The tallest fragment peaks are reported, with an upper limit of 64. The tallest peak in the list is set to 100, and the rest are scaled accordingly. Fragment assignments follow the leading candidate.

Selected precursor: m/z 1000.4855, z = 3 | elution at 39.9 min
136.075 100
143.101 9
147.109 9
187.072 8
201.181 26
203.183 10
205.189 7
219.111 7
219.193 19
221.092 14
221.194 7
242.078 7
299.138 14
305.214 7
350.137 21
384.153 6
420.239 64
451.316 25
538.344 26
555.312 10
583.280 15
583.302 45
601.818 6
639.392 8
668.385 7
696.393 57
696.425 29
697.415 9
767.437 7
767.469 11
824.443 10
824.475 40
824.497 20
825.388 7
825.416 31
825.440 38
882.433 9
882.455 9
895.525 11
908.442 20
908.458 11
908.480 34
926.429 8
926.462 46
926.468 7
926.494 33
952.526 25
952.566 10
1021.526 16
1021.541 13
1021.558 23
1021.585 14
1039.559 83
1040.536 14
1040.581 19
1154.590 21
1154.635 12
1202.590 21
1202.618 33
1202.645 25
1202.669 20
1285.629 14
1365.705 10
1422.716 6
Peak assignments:
immonium Y: 136.075
int. GE: 187.072
int. YG: 221.092
cleaved tag: 305.214
int. YGE: 350.137
int. YYG: 384.153
b1: 420.239
y1: 451.316
y2: 538.344
a2: 555.312
b2: 583.302
y3: 639.392
a3: 668.385
b3: 696.393
y4: 696.425
y5: 767.469
y6: 824.475
b4: 825.440
y7: 895.525
b5-H2O: 908.458
b5: 926.468
y8: 952.526
b6-H2O: 1021.558
b6: 1039.559
y10: 1154.590
b7: 1202.618
y11: 1285.629
b8: 1365.705
b9: 1422.716
Putative peptide: [iTRAQ8plex]-DYLETLYYGEYMN[Deamidated]SGAGAGTSK[iTRAQ8plex] (toss-up, 50%) or something else (toss-up, 50%)
Observed mass: 2998.435 Da

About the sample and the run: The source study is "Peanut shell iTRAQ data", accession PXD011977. The sample material stems from Arachis hypogaea. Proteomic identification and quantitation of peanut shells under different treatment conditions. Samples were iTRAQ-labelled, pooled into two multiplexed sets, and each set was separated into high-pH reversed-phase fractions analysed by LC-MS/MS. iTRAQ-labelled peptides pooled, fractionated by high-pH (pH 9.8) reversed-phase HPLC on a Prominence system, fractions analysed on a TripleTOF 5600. Recorded for this sample: run type: fraction series; material: shell; extract: high-pH reversed-phase peptide fraction; itraq channels: mixed treatment conditions. The digest was prepared with trypsin. Instrument used: TripleTOF 5600.